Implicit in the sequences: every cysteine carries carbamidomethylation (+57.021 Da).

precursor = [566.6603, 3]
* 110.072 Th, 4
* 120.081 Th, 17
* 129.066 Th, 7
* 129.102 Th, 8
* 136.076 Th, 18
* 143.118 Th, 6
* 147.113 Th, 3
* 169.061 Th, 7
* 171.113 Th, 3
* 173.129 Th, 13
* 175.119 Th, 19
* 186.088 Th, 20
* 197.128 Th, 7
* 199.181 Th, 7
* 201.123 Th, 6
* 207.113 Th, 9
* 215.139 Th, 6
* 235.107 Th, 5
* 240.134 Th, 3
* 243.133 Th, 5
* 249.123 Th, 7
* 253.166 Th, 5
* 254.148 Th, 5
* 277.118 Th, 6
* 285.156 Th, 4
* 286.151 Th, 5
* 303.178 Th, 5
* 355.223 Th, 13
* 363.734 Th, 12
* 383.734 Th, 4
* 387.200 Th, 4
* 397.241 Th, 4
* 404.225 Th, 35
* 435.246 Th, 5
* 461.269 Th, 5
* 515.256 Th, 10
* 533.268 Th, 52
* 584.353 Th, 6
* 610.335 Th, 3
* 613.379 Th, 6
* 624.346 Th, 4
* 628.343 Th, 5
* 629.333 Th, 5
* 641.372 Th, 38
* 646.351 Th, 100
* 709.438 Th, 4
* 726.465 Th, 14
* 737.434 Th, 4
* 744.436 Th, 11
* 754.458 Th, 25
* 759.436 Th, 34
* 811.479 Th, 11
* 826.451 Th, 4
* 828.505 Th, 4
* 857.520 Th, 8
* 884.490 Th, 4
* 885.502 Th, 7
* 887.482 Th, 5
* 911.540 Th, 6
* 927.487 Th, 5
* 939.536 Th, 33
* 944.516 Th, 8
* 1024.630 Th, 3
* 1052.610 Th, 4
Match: IRSINGLGQILETQR, 0.50; else LRSINGLGQILETQR, 0.50
Precursor neutral mass: 1696.959 Da
What each peak is (first sequence): 143.118 is int. GL-CO; 171.113 is int. GL; 173.129 is int. SI-CO; 175.119 is y1; 186.088 is int. GQ; 201.123 is int. SI; 215.139 is int. LE-CO; 243.133 is int. LE; 253.166 is b2-NH3; 285.156 is int. ING; 286.151 is y2-NH3; 303.178 is y2; 387.200 is y3-NH3; 397.241 is b8-H2O 2+; 404.225 is y3; 435.246 is y7-H2O 2+; 461.269 is b9-H2O 2+; 515.256 is y4-H2O; 533.268 is y4; 584.353 is b5; 613.379 is a6; 624.346 is b6-NH3; 628.343 is y5-H2O; 641.372 is b6; 646.351 is y5; 726.465 is a7; 737.434 is b7-NH3; 754.458 is b7; 759.436 is y6; 811.479 is b8; 911.540 is a9; 927.487 is y8-NH3; 939.536 is b9; 944.516 is y8

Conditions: The sample was obtained from Homo sapiens. Fragmentation by HCD.